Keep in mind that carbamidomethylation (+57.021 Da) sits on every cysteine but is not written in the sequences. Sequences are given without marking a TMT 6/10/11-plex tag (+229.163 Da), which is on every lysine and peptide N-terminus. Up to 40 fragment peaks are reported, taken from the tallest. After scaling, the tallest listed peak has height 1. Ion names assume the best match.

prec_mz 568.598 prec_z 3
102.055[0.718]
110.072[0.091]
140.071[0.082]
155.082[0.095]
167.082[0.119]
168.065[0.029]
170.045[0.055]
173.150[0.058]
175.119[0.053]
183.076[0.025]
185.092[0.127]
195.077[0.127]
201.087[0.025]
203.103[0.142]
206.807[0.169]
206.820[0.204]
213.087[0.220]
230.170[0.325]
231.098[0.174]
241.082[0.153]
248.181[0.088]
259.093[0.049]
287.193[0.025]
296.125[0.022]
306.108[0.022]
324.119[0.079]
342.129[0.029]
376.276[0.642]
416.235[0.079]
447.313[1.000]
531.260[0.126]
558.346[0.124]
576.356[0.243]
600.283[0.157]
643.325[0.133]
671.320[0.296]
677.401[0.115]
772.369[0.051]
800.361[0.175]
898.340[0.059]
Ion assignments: 376.276 (y1 +K), 447.313 (y2 +A), 576.356 (y3 +E), 677.401 (y4 +T), 287.193 (b1 +G), 416.235 (b2 +E), 531.260 (b3 +D), 898.340 (b6 +S(+79.97)AE), 558.346 (y3-H2O), 600.283 (b4-H3PO4), 671.320 (b5-H3PO4), 800.361 (b6-H3PO4), 183.076 (internal AE-H2O), 201.087 (internal AE), 203.103 (internal ET-CO), 213.087 (internal ET-H2O), 231.098 (internal ET), 241.082 (internal EE-H2O), 259.093 (internal EE), 102.055 (E immonium), 230.170 (cleaved tag)
ID: GEDS(+79.97)AEETEAK (confident, 99%)
Elemental formula: C61[13C]8H113N14[15N]2O31P | Calculated monoisotopic mass: 1702.7704 Da | From protein: Interleukin enhancer-binding factor 3 (ILF3, Q12906) | Protein positions: 479-489 | Observed mass: 1702.772 Da

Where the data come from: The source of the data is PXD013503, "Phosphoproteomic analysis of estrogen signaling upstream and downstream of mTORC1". The sample material stems from Homo sapiens. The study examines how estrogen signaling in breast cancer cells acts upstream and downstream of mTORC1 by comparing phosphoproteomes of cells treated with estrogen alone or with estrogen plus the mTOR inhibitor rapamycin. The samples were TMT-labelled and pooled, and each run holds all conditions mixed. Cells digested with trypsin, TMT-labelled, phosphopeptide-enriched and fractionated; LC-MS/MS on a Q Exactive. Sample conditions: strain: MCF-7; material: cells; mixed conditions: estrogen; estrogen plus rapamycin. Instrument: Q Exactive.